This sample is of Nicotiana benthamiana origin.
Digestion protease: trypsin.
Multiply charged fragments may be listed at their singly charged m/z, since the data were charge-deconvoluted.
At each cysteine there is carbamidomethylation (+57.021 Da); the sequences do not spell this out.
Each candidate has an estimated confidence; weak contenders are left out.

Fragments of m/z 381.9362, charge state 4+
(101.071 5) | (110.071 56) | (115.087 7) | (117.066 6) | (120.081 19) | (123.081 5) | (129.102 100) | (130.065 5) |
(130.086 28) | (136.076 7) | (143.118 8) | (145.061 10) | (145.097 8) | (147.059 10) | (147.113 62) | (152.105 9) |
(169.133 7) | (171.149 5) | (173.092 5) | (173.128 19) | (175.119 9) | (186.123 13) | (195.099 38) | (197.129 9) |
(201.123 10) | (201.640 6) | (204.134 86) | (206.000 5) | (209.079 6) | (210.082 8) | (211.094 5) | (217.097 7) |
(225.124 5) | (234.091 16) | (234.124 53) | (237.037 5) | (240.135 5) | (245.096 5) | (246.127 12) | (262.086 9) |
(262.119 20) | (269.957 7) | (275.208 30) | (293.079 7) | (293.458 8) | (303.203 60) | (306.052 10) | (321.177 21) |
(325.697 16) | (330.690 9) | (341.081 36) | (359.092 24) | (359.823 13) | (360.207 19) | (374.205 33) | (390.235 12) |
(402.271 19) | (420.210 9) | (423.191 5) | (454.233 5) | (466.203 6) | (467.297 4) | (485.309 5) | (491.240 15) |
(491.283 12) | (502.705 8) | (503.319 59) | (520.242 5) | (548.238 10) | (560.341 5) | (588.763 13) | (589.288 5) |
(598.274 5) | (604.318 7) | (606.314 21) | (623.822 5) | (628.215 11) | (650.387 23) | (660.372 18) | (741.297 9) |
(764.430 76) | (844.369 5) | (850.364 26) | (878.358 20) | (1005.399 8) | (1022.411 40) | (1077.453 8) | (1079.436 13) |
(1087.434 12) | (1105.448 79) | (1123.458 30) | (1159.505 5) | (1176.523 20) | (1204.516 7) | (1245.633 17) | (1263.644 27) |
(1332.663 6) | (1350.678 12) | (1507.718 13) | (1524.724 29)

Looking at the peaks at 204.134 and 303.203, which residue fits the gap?
Observed difference: 99.069. Matching residue: valine (V). Residue mass: 99.068.

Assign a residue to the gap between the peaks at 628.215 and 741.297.
The two peaks differ by 113.082; this matches leucine or isoleucine (L/I), residue mass 113.084.

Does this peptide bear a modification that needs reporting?
Yes, namely carbamylation on the N-terminus.

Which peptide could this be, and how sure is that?
(carb)-MSGGDHIHSGTVVGK
Estimated probability: 85%

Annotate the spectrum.
m/z 129.102: y1-H2O
m/z 204.134: y2
m/z 1105.448: b11-H2O
m/z 147.113: y1
m/z 303.203: y3
m/z 503.319: y5
m/z 110.071: imm H
m/z 1022.411: b10
m/z 1123.458: b11
m/z 1524.724: precursor
m/z 130.086: y1-NH3
m/z 1263.644: y13
m/z 850.364: a8
m/z 878.358: b8
m/z 402.271: y4
m/z 173.128: internal TV-CO
m/z 1245.633: y13-H2O
m/z 234.091: a2
m/z 186.123: y2-H2O
m/z 1350.678: y14
m/z 628.215: b6
m/z 147.059: a1
m/z 201.123: internal TV
m/z 145.061: internal SG
m/z 152.105: y3 2+
m/z 741.297: b7
m/z 262.086: b2
m/z 293.458: b8 3+
m/z 502.705: b10-H2O 2+
m/z 1204.516: b12-H2O
m/z 117.066: internal SG-CO
m/z 1332.663: y14-H2O
m/z 201.640: y4 2+
m/z 485.309: y5-H2O
m/z 560.341: y6

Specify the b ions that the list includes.
b2, b6, b7, b8, b10 and b11.

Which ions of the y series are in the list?
y1, y2, y3, y4, y5, y6, y13 and y14.

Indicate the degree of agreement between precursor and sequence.
Using the theoretical m/z of 381.9360, one obtains an error of +0.4 ppm.